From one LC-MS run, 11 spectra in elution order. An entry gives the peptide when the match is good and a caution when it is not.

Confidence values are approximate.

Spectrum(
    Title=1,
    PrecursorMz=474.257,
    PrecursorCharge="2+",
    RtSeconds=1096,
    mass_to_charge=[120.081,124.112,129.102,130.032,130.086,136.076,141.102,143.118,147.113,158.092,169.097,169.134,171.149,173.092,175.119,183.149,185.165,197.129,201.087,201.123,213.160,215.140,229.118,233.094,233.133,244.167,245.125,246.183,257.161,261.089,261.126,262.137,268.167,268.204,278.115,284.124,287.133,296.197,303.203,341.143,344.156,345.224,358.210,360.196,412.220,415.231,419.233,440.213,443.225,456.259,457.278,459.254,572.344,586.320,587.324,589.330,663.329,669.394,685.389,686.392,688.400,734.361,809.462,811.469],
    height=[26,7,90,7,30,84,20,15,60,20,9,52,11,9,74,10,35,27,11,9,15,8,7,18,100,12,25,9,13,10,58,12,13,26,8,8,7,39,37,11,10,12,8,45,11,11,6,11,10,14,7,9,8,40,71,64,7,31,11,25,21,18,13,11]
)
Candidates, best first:
  M[+15.9949]LVPADGVK at M+2: 0.90
Explained intensity: 45%
Fragment matches:
y1+	147.113
y2+	246.183
y3+	303.203
y6+	586.320
y7+	685.389
b2+	261.126
b3+	360.196
y1-H2O+	129.102
y1-NH3+	130.086
b2-CH4SO+	197.129
b3-CH4SO+	296.197
a2+	233.133
int(VPA)	268.167
int(PAD)	284.124
int(PADGV)	440.213
y6+ 13C	587.324
y7+ 13C	686.392

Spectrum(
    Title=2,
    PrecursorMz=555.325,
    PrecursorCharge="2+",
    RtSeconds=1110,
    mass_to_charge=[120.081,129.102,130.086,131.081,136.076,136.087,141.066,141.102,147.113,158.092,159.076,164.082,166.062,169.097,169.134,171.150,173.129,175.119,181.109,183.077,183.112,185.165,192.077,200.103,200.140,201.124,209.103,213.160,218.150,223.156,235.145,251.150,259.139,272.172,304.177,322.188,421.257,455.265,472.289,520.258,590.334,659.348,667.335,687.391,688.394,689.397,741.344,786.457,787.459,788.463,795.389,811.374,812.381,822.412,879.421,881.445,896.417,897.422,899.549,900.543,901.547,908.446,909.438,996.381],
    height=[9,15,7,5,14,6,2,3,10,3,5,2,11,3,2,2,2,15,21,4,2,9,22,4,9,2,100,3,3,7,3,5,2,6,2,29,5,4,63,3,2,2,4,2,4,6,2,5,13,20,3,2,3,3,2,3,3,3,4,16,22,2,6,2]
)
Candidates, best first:
  AHIVVDPVTR at M+3: 0.98
Explained intensity: 49%
Fragment matches:
y1+	175.119
y4+	472.289
b2+	209.103
b3+	322.188
b4+	421.257
y1-NH3+	158.092
y2-NH3+	259.139
y4-NH3+	455.265
b3-H2O+	304.177
a2+	181.109
int(VT-CO)	173.129
int(VT-H2O)	183.112
int(IV-CO)	185.165
int(VT)	201.124
int(IV)	213.160
int(HI-CO)	223.156
int(HI)	251.150

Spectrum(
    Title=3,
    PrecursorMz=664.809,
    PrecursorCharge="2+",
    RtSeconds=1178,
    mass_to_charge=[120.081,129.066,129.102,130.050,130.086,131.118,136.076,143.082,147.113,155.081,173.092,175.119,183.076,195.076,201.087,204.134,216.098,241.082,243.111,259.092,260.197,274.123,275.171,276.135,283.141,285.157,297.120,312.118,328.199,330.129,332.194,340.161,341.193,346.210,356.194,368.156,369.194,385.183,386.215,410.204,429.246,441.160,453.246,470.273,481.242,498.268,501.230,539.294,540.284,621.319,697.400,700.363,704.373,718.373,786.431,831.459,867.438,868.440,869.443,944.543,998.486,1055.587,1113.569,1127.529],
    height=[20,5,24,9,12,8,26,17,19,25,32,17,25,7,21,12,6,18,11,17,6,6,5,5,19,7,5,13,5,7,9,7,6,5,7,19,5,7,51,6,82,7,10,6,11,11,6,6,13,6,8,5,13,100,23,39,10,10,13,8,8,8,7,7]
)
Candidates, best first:
  EAEEYFQPGQK at M+3: 0.99
Explained intensity: 39%
Fragment matches:
y1+	147.113
y2+	275.171
y3+	332.194
y4+	429.246
y6+	704.373
y7+	867.438
b2+	201.087
b3+	330.129
y1-H2O+	129.102
y1-NH3+	130.086
b2-H2O+	183.076
b3-H2O+	312.118
b4-H2O+	441.160
a2+	173.092
int(QPG)	283.141
imm F	120.081
imm Y	136.076
y7+ 13C	868.440
y7+ 13C2	869.443

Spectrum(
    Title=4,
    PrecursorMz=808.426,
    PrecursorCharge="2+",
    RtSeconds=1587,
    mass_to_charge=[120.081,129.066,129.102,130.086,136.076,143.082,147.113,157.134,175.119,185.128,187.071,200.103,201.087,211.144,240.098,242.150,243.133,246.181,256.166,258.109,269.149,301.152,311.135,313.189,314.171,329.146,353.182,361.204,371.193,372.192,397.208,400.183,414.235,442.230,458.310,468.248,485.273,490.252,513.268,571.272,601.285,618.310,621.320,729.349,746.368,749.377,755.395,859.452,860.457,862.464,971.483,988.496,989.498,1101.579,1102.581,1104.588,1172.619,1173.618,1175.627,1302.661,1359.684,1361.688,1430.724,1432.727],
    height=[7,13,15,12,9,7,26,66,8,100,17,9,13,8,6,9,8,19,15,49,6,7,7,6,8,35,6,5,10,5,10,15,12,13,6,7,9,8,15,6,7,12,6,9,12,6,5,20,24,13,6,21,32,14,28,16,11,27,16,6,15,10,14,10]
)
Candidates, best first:
  IAAGEALELQQEDVK at M+2: 0.99
Explained intensity: 77%
Fragment matches:
y1+	147.113
y2+	246.181
y4+	490.252
y5+	618.310
y6+	746.368
y7+	859.452
y8+	988.496
y9+	1101.579
y10+	1172.619
b2+	185.128
b3+	256.166
b4+	313.189
b5+	442.230
b6+	513.268
b8+	755.395
y1-H2O+	129.102
y1-NH3+	130.086
y5-NH3+	601.285
y6-NH3+	729.349
a2+	157.134
a5+	414.235
a6+	485.273
int(AG)	129.066
int(AA)	143.082
int(GE)	187.071
int(AAG)	200.103
int(EA)	201.087
int(QE-H2O)	240.098
int(LQ)	242.150
int(LE)	243.133
int(QE)	258.109
int(EAL)	314.171
int(AAGE)	329.146
int(ELQ-H2O)	353.182
int(ELQ)	371.193
y7+ 13C	860.457
y8+ 13C	989.498
y9+ 13C	1102.581
y10+ 13C	1173.618

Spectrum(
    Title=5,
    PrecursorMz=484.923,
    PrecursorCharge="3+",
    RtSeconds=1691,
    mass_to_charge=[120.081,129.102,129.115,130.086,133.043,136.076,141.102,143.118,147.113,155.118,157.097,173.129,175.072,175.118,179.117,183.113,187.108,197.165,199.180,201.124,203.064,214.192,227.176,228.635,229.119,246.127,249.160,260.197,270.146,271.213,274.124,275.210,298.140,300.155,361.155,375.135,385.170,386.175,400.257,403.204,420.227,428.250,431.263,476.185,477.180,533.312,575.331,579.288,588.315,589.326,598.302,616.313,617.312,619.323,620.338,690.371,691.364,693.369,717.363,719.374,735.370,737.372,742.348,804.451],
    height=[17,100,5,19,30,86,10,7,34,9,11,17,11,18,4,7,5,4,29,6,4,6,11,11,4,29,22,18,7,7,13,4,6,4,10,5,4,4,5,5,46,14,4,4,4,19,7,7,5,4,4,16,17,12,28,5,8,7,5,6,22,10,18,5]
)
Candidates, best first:
  KLDAMGVDSIC[+57.0215]IK at M+3: 0.99
Explained intensity: 46%
Fragment matches:
y1+	147.113
y2+	260.197
y3+	420.227
y4+	533.312
y5+	620.338
y6+	735.370
b4+	428.250
b6+	616.313
y1-H2O+	129.102
y1-NH3+	130.086
y3-NH3+	403.204
y6-H2O+	717.363
b6-H2O+	598.302
a2+	214.192
a4+	400.257
a6+	588.315
int(LDA)	300.155
int(SIC[+57.0215])	361.155
int(DAMG)	375.135
imm C(cam)	133.043
b6+ 13C	617.312

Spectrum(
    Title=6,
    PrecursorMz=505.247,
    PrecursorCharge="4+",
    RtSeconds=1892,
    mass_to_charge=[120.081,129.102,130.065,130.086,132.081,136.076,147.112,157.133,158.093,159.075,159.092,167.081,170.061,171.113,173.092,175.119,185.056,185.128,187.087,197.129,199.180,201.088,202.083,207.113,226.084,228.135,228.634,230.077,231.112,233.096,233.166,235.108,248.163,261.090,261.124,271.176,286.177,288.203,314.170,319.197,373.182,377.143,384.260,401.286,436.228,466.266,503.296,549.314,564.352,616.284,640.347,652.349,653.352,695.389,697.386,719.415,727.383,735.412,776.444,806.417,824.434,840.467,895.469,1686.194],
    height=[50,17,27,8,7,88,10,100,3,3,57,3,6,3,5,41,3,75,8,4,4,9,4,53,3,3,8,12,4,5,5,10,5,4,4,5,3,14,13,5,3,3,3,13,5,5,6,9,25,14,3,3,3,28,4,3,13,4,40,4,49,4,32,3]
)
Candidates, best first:
  TRDWGWN[+0.9840]NFISHSQLR: 0.50
  TRDWGWNN[+0.9840]FISHSQLR: 0.40
  none of these: 0.10
Species: Gallus gallus
Fragment matches (top candidate):
y1+	175.119
y2+	288.203
y4+	503.296
y5+	640.347
y6+	727.383
y7+	840.467
b3+	373.182
b5+	616.284
y1-NH3+	158.093
y2-NH3+	271.176
int(N[+0.9840]NF)	377.143
imm F	120.081
imm W	159.092

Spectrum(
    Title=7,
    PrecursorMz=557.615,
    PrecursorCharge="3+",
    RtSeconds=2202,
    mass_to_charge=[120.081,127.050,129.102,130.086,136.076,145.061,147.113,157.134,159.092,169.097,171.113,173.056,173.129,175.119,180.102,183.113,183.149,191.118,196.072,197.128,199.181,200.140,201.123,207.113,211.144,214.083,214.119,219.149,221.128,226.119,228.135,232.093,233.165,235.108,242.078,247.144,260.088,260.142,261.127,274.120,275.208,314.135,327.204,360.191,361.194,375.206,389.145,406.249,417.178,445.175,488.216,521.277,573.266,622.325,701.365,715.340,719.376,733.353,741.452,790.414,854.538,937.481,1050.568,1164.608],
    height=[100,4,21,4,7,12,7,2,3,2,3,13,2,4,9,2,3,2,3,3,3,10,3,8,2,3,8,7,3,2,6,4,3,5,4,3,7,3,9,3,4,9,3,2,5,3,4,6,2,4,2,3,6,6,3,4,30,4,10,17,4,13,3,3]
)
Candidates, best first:
  DGSFVNLFAPTDMKK at M+1: 0.99
Explained intensity: 78%
Fragment matches:
y1+	147.113
y2+	275.208
y3+	406.249
y4+	521.277
y5+	622.325
y6+	719.376
y6++	360.191
y7+	790.414
y8+	937.481
y9+	1050.568
y10+	1164.608
b2+	173.056
b3+	260.088
b7+	733.353
y1-H2O+	129.102
y1-NH3+	130.086
y6-H2O+	701.365
b3-H2O+	242.078
b4-H2O+	389.145
b5-H2O+	488.216
b7-H2O+	715.340
a2+	145.061
a3+	232.093
int(AP)	169.097
int(NL-CO)	200.140
int(SF-CO)	207.113
int(VN)	214.119
int(FV-CO)	219.149
int(NL)	228.135
int(SF)	235.108
int(FV)	247.144
int(MK)	260.142
int(PTD)	314.135
int(VNL)	327.204
int(PTDM)	445.175
int(PTDMK)	573.266
imm F	120.081

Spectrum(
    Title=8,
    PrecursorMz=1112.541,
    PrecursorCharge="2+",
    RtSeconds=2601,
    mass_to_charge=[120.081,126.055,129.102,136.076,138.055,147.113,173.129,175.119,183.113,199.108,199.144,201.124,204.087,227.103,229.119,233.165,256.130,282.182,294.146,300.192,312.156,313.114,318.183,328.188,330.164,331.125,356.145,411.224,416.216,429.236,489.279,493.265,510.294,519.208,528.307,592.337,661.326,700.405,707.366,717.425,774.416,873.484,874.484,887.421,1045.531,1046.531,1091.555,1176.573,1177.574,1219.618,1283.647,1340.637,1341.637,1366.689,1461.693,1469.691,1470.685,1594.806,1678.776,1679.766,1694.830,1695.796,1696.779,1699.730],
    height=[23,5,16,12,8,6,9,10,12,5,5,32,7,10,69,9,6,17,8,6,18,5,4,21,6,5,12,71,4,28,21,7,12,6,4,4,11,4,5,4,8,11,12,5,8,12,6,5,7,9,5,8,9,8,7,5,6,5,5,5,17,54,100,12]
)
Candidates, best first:
  VEVTVPEEYMGDVIGDLNSR at M+2: 0.99
Explained intensity: 44%
Fragment matches:
y1+	175.119
y4+	489.279
y6+	661.326
y7+	774.416
y8+	873.484
y10+	1045.531
y11+	1176.573
b2+	229.119
b3+	328.188
b4+	429.236
b5+	528.307
b4-H2O+	411.224
b5-H2O+	510.294
a2+	201.124
a3+	300.192
int(PEE)	356.145
int(PEEY)	519.208
imm Y	136.076
y8+ 13C	874.484
y10+ 13C	1046.531
y11+ 13C	1177.574

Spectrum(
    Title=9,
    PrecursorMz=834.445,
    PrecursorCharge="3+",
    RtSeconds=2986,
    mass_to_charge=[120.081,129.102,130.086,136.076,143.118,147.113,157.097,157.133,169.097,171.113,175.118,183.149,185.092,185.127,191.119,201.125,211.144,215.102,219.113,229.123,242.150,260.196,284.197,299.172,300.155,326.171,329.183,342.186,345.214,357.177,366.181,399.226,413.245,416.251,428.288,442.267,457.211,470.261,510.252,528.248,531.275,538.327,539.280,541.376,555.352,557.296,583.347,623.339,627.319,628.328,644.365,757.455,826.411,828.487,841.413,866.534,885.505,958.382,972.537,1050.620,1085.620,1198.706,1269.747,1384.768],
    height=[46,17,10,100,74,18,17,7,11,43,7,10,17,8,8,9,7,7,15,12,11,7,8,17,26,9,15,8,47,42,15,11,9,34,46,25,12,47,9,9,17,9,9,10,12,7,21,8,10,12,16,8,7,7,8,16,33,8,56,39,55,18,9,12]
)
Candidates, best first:
  GIQPMLDAVVDYM[+15.9949]PSPLDIPAIK at M+2: 0.85
  none of these: 0.15
Explained intensity: 40%
Fragment matches:
y1+	147.113
y2+	260.196
y4+	428.288
y5+	541.376
y8+	866.534
y10+	1050.620
b2+	171.113
b3+	299.172
b8+	826.411
y1-H2O+	129.102
y1-NH3+	130.086
a2+	143.118
int(LDA)	300.155
int(PLD)	326.171
int(PML)	342.186
int(LDAV)	399.226
int(PMLD)	457.211
int(PSPLD)	510.252
int(PMLDA)	528.248
int(PSPLDI)	623.339
int(PMLDAV)	627.319
imm Y	136.076

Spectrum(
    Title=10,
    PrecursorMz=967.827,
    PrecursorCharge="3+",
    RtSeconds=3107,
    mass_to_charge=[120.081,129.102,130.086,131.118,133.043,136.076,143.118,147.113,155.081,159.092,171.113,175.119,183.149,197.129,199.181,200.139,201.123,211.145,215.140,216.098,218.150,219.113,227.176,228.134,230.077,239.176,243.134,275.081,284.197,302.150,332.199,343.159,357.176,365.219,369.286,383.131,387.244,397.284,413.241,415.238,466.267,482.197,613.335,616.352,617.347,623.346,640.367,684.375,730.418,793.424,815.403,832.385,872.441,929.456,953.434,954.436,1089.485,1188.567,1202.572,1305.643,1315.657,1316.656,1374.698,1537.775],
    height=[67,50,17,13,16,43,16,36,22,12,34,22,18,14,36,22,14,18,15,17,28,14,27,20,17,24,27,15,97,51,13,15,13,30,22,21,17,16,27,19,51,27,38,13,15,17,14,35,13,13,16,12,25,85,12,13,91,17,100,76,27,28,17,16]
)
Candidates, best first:
  IGIIENLM[+15.9949]DKVDN[+0.9840]LILC[+57.0215]GGMAFTFAK at M+1: 0.80
  IGIIENLM[+15.9949]DKVDNLILC[+57.0215]GGMAFTFAK at M+2: 0.05
  none of these: 0.15
The extra dalton could be deamidation or an isotope peak.
Fragment matches (top candidate):
y1+	147.113
y2+	218.150
y3+	365.219
y4+	466.267
y5+	613.335
y6+	684.375
y8+	872.441
y9+	929.456
y10+	1089.485
y11+	1202.572
y12+	1315.657
b2+	171.113
b3+	284.197
b4+	397.284
b6+	640.367
y1-H2O+	129.102
y1-NH3+	130.086
y2-H2O+	200.139
y2-NH3+	201.123
b6-NH3+	623.346
a2+	143.118
a4+	369.286
int(II-CO)	199.181
int(IE-CO)	215.140
int(AF)	219.113
int(II)	227.176
int(NL)	228.134
int(IE)	243.134
int(C[+57.0215]GG)	275.081
int(IEN)	357.176
int(GIIE)	413.241
imm F	120.081
imm C(cam)	133.043
y12+ 13C	1316.656

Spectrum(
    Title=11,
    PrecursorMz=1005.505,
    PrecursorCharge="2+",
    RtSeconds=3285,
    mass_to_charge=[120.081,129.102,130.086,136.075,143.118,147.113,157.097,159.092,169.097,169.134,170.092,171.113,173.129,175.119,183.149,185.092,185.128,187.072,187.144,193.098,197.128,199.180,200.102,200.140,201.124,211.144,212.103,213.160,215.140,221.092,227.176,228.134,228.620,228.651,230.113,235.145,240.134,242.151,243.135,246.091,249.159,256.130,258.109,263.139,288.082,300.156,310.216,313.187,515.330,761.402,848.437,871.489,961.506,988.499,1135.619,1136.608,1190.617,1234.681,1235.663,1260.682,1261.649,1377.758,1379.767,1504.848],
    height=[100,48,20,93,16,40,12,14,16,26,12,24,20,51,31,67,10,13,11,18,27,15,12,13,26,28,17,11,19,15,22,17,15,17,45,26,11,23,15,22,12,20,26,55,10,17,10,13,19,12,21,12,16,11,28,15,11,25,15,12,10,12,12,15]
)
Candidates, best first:
  NMSLDDVVTYIAQVVADR at M+1: 0.45
  none of these: 0.55
Fragment matches:
y1+	175.119
y8+	871.489
y10+	1135.619
y11+	1234.681
b2+	246.091
imm Y	136.075

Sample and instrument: Digested with trypsin. Which instrument and fragmentation? Q Exactive HF and HCD.